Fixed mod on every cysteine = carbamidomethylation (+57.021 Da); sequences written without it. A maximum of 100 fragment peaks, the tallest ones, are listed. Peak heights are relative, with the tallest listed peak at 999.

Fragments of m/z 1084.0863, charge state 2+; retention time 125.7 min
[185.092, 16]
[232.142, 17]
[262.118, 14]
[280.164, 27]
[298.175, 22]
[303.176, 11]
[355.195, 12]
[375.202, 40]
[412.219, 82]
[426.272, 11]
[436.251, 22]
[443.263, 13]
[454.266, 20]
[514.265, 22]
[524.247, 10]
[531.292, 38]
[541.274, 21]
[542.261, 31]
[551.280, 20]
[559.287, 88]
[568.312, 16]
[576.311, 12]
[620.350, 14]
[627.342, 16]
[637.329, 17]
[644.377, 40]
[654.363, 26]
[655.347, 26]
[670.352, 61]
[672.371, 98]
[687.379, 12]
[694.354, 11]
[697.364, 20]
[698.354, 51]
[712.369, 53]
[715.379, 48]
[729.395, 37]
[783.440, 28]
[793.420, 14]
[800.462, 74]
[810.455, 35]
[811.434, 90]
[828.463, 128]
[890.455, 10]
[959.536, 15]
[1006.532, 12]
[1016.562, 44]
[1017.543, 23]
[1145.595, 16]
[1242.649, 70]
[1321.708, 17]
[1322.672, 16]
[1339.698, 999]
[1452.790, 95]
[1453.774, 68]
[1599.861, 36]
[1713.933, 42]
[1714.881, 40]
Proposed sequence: GVPSLNFLPPEGPLEVAFAGR
Probability: 99%
Chemical formula: C101H155N25O28
Share of listed intensity explained: 79%
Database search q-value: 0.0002
Measured neutral mass: 2166.158 Da
Stretches of unproven order: G1-L5, P13-E15, V16-F18, G20-R21
Interpreted peaks: 1339.698 y13, 828.463 b8, 672.371 int(PSLNFL), 1452.790 y14, 811.434 b8-NH3, 559.287 int(PSLNF), 412.219 int(PSLN), 800.462 a8, 1242.649 y12, 670.352 y13^2+, 698.354 b7-NH3, 715.379 b7, 1016.562 y10, 375.202 int(LNF), 1599.861 y15, 810.455 b8-H2O, 280.164 int(PSL-H2O), 298.175 int(PSL), 436.251 b5-H2O, 454.266 b5, 551.280 b6-NH3, 697.364 b7-H2O, 1321.708 y13-H2O, 232.142 y2, 1145.595 y11, 1322.672 y13-NH3, 185.092 int(PS), 568.312 b6, 959.536 y9, 620.350 y6, 262.118 int(NF), 687.379 a7, 303.176 y3, 426.272 a5

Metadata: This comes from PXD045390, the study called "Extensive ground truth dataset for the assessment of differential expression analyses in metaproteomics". The protein sample was treated with trypsin for digestion. MS/MS on Orbitrap Exploris 480, fragmentation by HCD.